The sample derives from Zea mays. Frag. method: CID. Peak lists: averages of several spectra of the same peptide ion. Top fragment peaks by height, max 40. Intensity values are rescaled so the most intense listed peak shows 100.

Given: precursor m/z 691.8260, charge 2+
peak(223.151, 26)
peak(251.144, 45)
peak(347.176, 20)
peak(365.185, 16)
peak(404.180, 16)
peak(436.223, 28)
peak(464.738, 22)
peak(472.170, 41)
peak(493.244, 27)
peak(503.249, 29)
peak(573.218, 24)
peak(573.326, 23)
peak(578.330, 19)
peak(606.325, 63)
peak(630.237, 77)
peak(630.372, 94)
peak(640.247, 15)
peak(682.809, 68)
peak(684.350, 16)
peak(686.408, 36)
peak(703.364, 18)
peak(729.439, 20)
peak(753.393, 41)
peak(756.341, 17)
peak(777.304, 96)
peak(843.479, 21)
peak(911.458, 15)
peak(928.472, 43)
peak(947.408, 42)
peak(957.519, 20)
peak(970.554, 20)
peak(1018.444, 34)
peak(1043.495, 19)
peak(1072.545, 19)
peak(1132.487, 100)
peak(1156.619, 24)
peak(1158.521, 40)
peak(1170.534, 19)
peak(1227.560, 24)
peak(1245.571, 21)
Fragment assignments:
y5 472.17
y6 573.22
y7 630.24
y8 777.30
y10 947.41
y11 1018.44
y12 1132.49
y13 1245.57
b2 251.14
b3 365.19
b4 436.22
b5 493.24
b6 606.33
b7 753.39
b9 911.46
b12 1170.53
b13 1227.56
b3-H2O 347.18
a2 223.15
a6 578.33
p-H2O(2+) 682.81
Hits:
1) HLNAGIFGTGSDGH (99%)
Modified residues: none | Chemical formula: C59H87N19O20 | Theoretical neutral mass: 1381.6375 Da | Explained intensity: 62% | Bond coverage: 11 of 13 | Residues the ladder does not order: G10-D12